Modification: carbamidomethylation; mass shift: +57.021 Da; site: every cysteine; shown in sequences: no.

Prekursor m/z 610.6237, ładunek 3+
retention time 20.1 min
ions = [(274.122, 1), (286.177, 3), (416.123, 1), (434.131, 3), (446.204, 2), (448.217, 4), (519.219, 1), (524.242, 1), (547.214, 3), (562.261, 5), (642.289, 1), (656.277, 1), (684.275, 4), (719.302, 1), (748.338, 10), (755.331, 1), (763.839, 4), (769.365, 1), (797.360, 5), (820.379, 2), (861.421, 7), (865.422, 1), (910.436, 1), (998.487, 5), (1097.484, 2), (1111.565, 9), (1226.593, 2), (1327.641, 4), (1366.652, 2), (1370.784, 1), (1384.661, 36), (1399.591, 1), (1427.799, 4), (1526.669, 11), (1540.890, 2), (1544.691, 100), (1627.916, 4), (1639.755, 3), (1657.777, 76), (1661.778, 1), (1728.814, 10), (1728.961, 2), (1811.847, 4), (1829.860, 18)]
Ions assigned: {"448.22": "y3 +WDK", "562.26": "y4 +N", "748.34": "y5 +W", "861.42": "y6 +I", "998.49": "y7 +H", "1111.57": "y8 +L", "1226.59": "y9 +D", "1327.64": "y10 +T", "1384.66": "y11 +G", "1544.69": "y12 +C", "1657.78": "y13 +I", "1728.81": "y14 +A", "286.18": "b3 +TAI", "446.20": "b4 +C", "719.30": "b7 +GTD", "1366.65": "y11-H2O", "1526.67": "y12-H2O", "763.84": "y12-H2O 2+", "1639.76": "y13-H2O", "820.38": "y13-H2O 2+", "1829.86": "p", "274.12": "IC internal", "434.13": "CGTD internal"}
Assignment: TAICGTDLHIWNWDK
Assignment confidence: high, 99%
Other contenders: nothing close
Modified residues: only the fixed ones
Formula: C82H120N22O24S
Calculated monoisotopic mass: 1828.8567 Da
Matched intensity: 88%
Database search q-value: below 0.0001
Order not fixed by the main ion series: W13-K15
Probable co-eluting peptide: VTSLGTLKPGMLVNLER, charge 3, m/z 610.01; its peaks: y12 1370.78, y13 1427.80, y14 1540.89, y15 1627.92, y16 1728.96

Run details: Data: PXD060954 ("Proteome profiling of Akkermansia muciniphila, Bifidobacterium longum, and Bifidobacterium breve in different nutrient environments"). The specimen is from Akkermansia muciniphila ATCC BAA-835. Conditions of this sample: strain: ATCC BAA-835; treatment: monoculture; medium: BHI base medium; material: cell pellet; time: 24 h. The peptides result from digestion with trypsin. Spectra were acquired on timsTOF Pro.